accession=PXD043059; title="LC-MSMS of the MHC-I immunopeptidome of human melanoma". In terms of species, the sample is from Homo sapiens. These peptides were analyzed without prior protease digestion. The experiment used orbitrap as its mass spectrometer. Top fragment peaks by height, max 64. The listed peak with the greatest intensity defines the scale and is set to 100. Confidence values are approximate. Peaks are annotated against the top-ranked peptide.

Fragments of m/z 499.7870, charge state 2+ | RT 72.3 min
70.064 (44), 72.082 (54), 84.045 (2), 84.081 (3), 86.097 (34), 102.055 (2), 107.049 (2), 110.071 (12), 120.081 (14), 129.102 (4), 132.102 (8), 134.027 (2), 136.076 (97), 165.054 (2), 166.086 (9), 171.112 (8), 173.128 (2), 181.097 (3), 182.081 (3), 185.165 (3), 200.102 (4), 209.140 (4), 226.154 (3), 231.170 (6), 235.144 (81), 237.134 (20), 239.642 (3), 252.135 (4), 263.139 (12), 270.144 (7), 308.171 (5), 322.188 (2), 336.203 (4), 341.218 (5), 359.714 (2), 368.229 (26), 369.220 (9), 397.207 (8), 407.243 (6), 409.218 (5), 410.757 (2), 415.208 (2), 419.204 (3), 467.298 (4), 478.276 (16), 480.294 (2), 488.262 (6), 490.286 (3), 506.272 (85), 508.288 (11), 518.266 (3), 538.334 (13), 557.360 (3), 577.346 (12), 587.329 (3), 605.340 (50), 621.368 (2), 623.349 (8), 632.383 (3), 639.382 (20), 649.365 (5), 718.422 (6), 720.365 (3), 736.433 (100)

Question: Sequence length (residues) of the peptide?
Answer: The peptide has 9 residues.

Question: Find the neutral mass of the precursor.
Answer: Taking the proton mass 1.00728 off the m/z and then multiplying by 2 gives 997.559 Da.

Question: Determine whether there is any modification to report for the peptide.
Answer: No, none.

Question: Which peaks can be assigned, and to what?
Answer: y1 +L 132.102 | y2 +V 231.170 | y3 +H 368.229 | y4 +V 467.298 | y5 +A 538.334 | y6 +T 639.382 | y7 +P 736.433 | b2 +VY 263.139 | y6-H2O 621.368 | y7-H2O 718.422 | y7-H2O++ 359.714 | a2 235.144 | int(AV) 171.112 | int(VH-CO) 209.140 | int(VH) 237.134 | int(PTA-H2O) 252.135 | int(PTA) 270.144 | int(AVH) 308.171 | int(VHV) 336.203 | int(AVHV) 407.243 | int(TAVH) 409.218 | int(PTAVH) 506.272 | int(PTAVHV) 605.340 | imm. P 70.064 | imm. V 72.082 | imm. L/I 86.097 | imm. H 110.071 | imm. Y 136.076

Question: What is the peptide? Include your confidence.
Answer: VYPTAVHVL (prob. 99%)

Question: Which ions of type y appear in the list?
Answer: y1, y2, y3, y4, y5, y6 and y7.

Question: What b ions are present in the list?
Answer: b2.